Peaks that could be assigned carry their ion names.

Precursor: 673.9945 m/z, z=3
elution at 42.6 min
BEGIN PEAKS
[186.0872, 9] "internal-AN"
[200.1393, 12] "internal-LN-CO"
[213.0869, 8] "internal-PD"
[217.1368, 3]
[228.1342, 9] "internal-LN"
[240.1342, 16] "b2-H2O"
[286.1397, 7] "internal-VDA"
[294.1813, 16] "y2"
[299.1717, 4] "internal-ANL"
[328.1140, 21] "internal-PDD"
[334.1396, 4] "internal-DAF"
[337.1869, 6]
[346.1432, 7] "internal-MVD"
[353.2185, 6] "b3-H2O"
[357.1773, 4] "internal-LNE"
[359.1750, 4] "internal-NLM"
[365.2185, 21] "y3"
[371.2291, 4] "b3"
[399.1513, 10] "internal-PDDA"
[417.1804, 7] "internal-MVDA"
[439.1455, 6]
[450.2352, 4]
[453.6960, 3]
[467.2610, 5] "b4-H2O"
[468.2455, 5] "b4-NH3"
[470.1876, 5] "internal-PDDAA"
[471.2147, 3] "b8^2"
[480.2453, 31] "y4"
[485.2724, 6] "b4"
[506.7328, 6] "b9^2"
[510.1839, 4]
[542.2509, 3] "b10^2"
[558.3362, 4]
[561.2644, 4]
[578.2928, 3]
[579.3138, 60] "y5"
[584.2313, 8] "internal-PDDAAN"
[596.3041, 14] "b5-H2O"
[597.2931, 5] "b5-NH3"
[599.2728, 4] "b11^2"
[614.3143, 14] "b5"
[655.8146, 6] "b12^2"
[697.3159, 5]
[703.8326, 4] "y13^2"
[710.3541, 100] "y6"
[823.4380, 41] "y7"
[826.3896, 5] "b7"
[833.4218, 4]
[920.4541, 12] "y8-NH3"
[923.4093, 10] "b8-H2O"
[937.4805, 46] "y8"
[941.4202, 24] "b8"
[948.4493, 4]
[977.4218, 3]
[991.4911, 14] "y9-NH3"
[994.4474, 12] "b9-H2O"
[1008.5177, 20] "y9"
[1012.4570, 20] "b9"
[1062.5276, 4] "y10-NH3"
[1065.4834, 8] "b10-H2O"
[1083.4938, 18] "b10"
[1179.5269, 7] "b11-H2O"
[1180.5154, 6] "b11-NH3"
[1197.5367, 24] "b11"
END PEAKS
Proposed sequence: EKLNEPDDAANLMVDAFK
Reliability: 99%
Other possibilities: none
PTMs: none | Error: -0.1 ppm | Matched intensity: 93% | Bond coverage: 13 of 17 | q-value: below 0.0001 | Stretches of unproven order: E1-L3, P6-D7, F17-K18

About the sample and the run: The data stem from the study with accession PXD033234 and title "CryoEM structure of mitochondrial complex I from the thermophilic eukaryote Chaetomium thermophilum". The biological material was derived from Thermochaetoides thermophila. Recorded for this sample: material: purified mitochondrial complex I. The protein sample was treated with trypsin for digestion. Recorded with HCD fragmentation (instrument: Orbitrap Fusion Lumos).